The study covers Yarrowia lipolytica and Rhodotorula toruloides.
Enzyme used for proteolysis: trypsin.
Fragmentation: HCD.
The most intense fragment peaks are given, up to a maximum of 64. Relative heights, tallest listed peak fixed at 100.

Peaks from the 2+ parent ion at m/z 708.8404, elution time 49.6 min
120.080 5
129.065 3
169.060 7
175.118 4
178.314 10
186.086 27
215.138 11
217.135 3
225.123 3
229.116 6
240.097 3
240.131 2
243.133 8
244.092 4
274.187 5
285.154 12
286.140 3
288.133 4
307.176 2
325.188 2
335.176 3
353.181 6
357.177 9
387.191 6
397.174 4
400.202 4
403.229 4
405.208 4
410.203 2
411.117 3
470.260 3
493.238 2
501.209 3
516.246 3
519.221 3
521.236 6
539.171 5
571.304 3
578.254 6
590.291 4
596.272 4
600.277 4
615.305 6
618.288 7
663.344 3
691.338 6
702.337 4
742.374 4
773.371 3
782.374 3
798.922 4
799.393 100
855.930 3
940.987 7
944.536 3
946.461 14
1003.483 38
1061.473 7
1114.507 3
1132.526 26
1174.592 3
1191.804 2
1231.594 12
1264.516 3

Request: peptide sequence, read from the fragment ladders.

The precursor ion at m/z 708.8404 carries charge 2+, so its neutral mass is 1415.666 Da.

Stepping through the y ions from the C-terminus, beginning from water plus a proton (19.018):
y1 175.118: +156.100 = R
y2 274.187: +99.069 = V
y3 403.229: +129.042 = E
y5 615.305: +212.076 = maybe D + P; order not shown
y6 702.337: +87.032 = S
y7 799.393: +97.056 = P
y8 946.461: +147.068 = F
y9 1003.483: +57.022 = G
y10 1132.526: +129.043 = E
y11 1231.594: +99.068 = V
Remaining mass between the last y ion and MH+: 185.08 = maybe A + N, or G + Q; order not shown

Stepping through the b ions from the N-terminus, beginning from a proton (1.007):
b2 186.086: +185.079 = maybe A + N, or G + Q; order not shown
b3 285.154: +99.068 = V
b? 618.288: +333.134 = maybe F + W, or M(+15.99) + W; order not shown

Sequence with mass gaps: <gap 185.079>VEGFPS<gap 212.076>EVR.

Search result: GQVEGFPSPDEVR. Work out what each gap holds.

185.079 = GQ (calculated 185.080)
212.076 = PD (calculated 212.080)
Its calculated mass is 1415.668 Da, and the precursor gives 1415.666.

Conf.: 0.99
Ions assigned: imm F = 120.08 | b2-NH3 = 169.06 | y1 = 175.12 | b2 = 186.09 | int VE = 229.12 | y2 = 274.19 | b3 = 285.15 | int VEG = 286.14 | int QVE = 357.18 | b4-NH3 = 397.17 | y7++ = 400.20 | y3 = 403.23 | y9-H2O++ = 493.24 | a6 = 590.29 | b6-H2O = 600.28 | y5 = 615.31 | b6 = 618.29 | y6 = 702.34 | y7-NH3 = 782.37 | y7 = 799.39 | y8 = 946.46 | y9 = 1003.48 | y10-H2O = 1114.51 | y10 = 1132.53 | y11 = 1231.59